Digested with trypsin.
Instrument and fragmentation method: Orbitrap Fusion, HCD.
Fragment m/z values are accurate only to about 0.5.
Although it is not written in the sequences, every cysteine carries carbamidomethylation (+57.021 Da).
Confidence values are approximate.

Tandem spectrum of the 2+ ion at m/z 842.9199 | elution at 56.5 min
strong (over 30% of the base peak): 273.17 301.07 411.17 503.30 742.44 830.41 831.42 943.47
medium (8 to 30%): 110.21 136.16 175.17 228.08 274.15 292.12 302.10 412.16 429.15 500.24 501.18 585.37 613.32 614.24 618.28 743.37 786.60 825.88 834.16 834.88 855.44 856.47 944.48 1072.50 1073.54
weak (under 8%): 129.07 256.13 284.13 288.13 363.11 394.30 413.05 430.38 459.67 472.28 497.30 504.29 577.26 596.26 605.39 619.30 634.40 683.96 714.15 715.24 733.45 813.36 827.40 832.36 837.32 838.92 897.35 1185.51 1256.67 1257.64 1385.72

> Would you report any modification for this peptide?
The answer is no.

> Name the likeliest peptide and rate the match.
HYQALEIPDDNTLR
Estimated confidence: very high, 99%

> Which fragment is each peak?
| m/z | ion |
|---|---|
| 301.07 | b2 |
| 830.41 | y7 |
| 273.17 | a2 |
| 411.17 | b3-18 |
| 831.42 | y7 M+1 |
| 503.30 | y4 |
| 742.44 | b6 |
| 943.47 | y8 |
| 1072.50 | y9 |
| 618.28 | y5 |
| 834.16 | parent-18(2+) |
| 500.24 | b4 |
| 855.44 | b7 |
| 613.32 | b5 |
| 944.48 | y8 M+1 |
| 429.15 | b3 |
| 856.47 | b7 M+1 |
| 585.37 | a5 |
| 743.37 | b6 M+1 |
| 175.17 | y1 |
| 614.24 | b5 M+1 |
| 1073.54 | y9 M+1 |
| 136.16 | Imm-Y |
| 834.88 | parent-17(2+) |
| 619.30 | y5 M+1 |
| 813.36 | y7-17 |
| 288.13 | y2 |
| 1185.51 | y10 |
| 596.26 | b5-17 |
| 504.29 | y4 M+1 |
| 284.13 | b2-17 |
| 683.96 | y12-18(2+) |
| 1256.67 | y11 |
| 827.40 | a7 |
| 733.45 | y6 |
| 837.32 | b7-18 |